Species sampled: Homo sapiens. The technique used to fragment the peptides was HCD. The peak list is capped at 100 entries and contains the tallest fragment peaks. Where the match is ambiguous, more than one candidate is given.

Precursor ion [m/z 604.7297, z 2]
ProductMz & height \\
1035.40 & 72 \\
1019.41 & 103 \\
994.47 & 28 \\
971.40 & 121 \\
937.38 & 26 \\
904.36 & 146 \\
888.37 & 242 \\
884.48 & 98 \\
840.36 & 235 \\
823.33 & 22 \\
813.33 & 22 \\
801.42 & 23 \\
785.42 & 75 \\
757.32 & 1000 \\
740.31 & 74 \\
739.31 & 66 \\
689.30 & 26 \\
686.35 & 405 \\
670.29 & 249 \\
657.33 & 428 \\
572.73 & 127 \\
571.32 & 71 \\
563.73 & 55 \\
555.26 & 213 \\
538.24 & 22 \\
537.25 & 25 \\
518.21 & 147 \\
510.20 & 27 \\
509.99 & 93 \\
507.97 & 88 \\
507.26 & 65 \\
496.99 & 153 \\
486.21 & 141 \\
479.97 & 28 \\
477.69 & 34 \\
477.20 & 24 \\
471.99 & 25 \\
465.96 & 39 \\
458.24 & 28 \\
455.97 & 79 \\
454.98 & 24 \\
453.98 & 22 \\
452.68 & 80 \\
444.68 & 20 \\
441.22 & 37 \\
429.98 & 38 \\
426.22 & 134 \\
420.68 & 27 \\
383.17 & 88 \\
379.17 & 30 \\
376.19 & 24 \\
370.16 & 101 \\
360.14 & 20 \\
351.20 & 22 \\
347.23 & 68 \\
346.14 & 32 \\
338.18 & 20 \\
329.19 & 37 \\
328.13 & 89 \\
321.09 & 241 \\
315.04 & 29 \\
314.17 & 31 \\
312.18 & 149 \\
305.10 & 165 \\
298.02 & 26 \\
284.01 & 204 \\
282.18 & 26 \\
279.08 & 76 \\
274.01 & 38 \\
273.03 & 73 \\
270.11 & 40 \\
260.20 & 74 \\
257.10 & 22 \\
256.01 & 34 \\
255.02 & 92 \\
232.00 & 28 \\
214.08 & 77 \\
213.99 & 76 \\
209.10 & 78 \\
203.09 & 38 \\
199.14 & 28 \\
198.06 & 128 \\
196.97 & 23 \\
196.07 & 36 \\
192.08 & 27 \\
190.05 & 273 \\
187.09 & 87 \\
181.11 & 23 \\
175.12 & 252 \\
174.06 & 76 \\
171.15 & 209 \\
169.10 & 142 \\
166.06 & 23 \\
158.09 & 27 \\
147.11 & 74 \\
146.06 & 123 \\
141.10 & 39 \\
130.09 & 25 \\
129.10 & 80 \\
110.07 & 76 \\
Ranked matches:
1. [Acetyl]-MMM[Oxidation]SDENHR: moderate
2. [Acetyl]-MM[Oxidation]MSDENHR: very weak
3. [Acetyl]-M[Oxidation]MMSDENHR: very weak
The site of the modification is ambiguous.
Neutral mass: 1207.445 Da
Ion assignments for the leading candidate:
y6 757.32
y1 175.12
y5 670.29
y7-CH4SO 840.36
y4 555.26
b2 305.10
y2 312.18
y8^2 518.21
y7 904.36
y8-CH4SO^2 486.21
y3 426.22
parent-CH4SO^2 572.73
a1 146.06
y8-CH4SO 971.40
y6-H2O^2 370.16
y7^2 452.68
b1 174.06
immonium H 110.07
y8 1035.40
y6-H2O 739.31
y6^2 379.17
y1-NH3 158.09
y7-CH4SO^2 420.68
y4-H2O 537.25
y4-NH3 538.24